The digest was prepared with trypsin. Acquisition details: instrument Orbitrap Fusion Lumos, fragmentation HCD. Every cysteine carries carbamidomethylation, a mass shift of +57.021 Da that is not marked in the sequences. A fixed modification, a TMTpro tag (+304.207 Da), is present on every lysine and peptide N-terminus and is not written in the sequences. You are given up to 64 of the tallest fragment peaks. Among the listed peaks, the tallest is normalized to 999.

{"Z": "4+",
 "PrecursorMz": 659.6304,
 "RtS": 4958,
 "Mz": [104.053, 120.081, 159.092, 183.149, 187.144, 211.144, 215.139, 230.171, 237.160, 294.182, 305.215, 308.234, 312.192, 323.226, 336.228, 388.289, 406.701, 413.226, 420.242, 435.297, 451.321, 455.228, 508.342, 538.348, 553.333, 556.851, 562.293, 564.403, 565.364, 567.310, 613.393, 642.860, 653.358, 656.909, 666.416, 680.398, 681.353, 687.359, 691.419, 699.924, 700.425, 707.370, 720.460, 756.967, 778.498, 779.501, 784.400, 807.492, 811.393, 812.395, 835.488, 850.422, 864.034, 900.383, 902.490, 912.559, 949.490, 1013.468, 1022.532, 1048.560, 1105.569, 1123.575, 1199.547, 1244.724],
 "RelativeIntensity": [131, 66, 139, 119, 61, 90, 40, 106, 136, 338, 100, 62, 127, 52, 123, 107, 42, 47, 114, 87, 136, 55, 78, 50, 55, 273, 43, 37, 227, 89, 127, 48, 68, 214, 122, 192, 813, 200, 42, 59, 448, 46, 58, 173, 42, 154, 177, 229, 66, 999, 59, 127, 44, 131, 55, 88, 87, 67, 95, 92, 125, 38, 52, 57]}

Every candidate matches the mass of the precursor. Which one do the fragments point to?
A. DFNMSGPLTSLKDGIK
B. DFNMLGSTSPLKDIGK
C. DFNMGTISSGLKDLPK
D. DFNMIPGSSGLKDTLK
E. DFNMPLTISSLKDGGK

The answer is E. Matched fragment ions of the b and y series: 7 for A, 7 for B, 6 for C, 9 for D and 18 for E.

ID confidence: 99%
Peak labels: 104.053: Imm-M; 120.081: Imm-F; 183.149: internal PL-CO; 187.144: internal LT-CO; 211.144: internal PL; 215.139: internal LT; 294.182: internal PLT-H2O; 305.215: tag ion; 312.192: internal PLT; 420.242: b(1)+; 451.321: y(1)+; 508.342: y(2)+; 556.851: y(5)++; 565.364: y(3)+; 567.310: b(2)+; 613.393: y(6)++; 653.358: a(3)+; 656.909: y(7)++; 680.398: y(4)+; 681.353: b(3)+; 691.419: y(8)-H2O++; 700.425: y(8)++; 720.460: internal SSLK; 756.967: y(9)++; 784.400: a(4)+; 807.492: y(10)++; 812.395: b(4)+; 864.034: y(11)++; 912.559: y(12)++; 1022.532: b(6)+; 1105.569: b(7)-H2O+; 1123.575: b(7)+